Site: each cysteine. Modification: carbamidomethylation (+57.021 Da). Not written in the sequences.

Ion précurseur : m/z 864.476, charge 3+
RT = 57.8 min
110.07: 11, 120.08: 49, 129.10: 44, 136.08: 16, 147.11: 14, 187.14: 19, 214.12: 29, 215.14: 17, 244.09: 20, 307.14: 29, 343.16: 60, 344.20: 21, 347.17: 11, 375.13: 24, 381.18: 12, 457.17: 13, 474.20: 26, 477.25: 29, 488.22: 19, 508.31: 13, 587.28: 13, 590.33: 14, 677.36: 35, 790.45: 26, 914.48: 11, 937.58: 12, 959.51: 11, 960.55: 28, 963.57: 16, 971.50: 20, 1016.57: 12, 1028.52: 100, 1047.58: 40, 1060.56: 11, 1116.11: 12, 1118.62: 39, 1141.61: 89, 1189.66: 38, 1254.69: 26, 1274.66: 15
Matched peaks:
120.08	Imm-F
129.10	y1-H2O
147.11	y1
187.14	a2
215.14	b2
307.14	y2
344.20	b3-H2O
347.17	internal-FAQ
477.25	y4
590.33	y5
677.36	y6
790.45	y7
959.51	y18++
960.55	y9
1047.58	y10
1060.56	b9
1118.62	y11
1189.66	y12
1274.66	b11
Putative IDs:
- LTFAQLKEEVDKAASGLLSIGLCK - 0.99
Modifications: only the fixed ones; Intensity explained: 47%; Backbone bonds with an ion: 14 of 23; Protein match: Medium-chain acyl-CoA ligase ACSF2, mitochondrial (ACSF2, Q96CM8); Protein's organism: Homo sapiens; Measured neutral mass: 2590.406 Da; Order taken from the database: L1-T2, F3-L6, K7-E9, V10-D11, G16-L17, G21-L22

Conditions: The analysed material came from Homo sapiens. Sample details: material: right atrium biopsy; clinical group: mitral valve regurgitation; fraction: 6. The protein sample was treated with trypsin for digestion. Recorded with HCD fragmentation (instrument: Q Exactive).